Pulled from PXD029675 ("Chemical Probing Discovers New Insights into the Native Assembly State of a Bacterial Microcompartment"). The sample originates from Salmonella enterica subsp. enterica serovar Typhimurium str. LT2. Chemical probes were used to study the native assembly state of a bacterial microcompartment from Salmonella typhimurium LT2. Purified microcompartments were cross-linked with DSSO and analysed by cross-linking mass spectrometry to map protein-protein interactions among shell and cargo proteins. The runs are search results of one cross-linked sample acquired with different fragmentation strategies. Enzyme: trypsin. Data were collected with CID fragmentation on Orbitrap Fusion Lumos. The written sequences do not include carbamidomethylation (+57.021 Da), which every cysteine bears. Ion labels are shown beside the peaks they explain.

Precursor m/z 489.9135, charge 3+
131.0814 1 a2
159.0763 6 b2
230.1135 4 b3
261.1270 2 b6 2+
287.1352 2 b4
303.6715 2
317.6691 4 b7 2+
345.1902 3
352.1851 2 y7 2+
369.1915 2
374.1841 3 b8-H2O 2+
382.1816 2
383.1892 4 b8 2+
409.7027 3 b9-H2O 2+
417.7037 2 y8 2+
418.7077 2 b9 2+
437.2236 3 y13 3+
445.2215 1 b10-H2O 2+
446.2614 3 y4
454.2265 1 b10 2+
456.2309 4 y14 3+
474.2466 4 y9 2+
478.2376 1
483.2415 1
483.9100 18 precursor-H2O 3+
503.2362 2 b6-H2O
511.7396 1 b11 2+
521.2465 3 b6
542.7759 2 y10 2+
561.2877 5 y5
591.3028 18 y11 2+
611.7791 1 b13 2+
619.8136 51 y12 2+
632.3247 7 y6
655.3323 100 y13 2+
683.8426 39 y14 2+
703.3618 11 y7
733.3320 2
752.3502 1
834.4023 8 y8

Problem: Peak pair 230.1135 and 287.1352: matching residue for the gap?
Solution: Here the gap is 57.0217, a match for glycine (G) with its residue mass of 57.0215.

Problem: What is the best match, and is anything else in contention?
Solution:
- TGAGPHIMAADEAVK, very strong